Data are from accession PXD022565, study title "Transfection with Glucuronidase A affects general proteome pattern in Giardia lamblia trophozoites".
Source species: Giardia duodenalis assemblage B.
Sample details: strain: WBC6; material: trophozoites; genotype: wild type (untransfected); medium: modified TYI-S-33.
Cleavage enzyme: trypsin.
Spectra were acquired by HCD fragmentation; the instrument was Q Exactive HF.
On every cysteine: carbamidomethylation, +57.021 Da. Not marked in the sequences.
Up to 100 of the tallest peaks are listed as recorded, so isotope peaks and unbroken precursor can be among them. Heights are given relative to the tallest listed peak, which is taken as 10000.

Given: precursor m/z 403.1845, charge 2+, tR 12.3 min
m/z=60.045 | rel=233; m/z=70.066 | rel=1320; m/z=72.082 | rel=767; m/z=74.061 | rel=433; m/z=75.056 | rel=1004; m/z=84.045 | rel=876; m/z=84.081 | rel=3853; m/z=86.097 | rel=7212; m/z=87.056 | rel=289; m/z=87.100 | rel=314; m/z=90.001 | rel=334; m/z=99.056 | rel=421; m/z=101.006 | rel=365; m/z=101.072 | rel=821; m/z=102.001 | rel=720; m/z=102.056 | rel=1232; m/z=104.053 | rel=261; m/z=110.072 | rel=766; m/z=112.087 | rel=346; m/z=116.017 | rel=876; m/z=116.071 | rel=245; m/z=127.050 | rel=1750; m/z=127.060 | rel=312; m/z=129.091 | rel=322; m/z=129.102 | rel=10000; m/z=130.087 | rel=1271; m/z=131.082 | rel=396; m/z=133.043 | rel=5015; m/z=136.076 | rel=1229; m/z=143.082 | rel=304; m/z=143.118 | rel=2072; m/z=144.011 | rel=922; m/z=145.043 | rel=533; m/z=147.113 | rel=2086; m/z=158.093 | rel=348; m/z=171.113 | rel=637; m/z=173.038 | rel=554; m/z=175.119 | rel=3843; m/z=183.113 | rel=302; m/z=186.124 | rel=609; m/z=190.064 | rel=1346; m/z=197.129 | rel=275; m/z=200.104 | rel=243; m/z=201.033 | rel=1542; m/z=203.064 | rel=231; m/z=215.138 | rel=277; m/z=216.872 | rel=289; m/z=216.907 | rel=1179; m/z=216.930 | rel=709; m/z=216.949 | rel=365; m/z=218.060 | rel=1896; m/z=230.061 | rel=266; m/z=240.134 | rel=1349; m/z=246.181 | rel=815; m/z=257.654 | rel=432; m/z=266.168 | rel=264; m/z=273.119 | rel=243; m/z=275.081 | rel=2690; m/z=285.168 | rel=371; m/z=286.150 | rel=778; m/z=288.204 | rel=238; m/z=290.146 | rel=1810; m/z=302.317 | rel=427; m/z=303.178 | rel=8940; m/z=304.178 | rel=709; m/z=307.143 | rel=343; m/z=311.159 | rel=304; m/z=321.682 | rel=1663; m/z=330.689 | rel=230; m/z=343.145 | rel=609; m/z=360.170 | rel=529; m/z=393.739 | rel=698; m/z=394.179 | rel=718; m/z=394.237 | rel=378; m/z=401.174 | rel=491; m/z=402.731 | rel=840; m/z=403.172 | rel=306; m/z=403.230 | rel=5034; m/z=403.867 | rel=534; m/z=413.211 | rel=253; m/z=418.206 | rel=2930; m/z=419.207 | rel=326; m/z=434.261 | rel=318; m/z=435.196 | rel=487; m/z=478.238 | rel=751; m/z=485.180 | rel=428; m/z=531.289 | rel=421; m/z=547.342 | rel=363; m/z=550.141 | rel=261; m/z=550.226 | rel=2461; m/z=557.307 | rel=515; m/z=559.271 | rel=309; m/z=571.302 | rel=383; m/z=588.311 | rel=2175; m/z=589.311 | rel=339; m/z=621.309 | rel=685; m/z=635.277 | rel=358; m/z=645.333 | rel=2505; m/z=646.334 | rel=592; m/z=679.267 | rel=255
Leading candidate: CGGIDQR (secure, 99%)
Mods: only the fixed ones; Molecular formula: C30H52N12O12S; Backbone bonds with an ion: 6 of 6; From protein: Elongation factor 1-alpha (QR46_4633, A0A132NMZ1); Residues: 31-37; Precursor neutral mass: 804.354 Da
Fragment assignments:
84.045 → immonium Q-NH3
86.097 → immonium L/I
87.100 → immonium L/I isotope
101.072 → immonium Q
112.087 → immonium R-NH3
133.043 → a1
158.093 → y1-NH3
175.119 → y1
190.064 → a2
218.060 → b2
275.081 → b3
285.168 → y2-H2O
286.150 → y2-NH3
303.178 → y2
304.178 → y2 isotope
394.179 → prec-H2O++
418.206 → y3
419.207 → y3 isotope
485.180 → b5-H2O
531.289 → y4
588.311 → y5
589.311 → y5 isotope
645.333 → y6
646.334 → y6 isotope
Likely co-fragmented peptide: YRDDEKIDR (3+, m/z 403.87): y2 290.146, y3 403.230, b3 435.196, b4 550.226, b5 679.267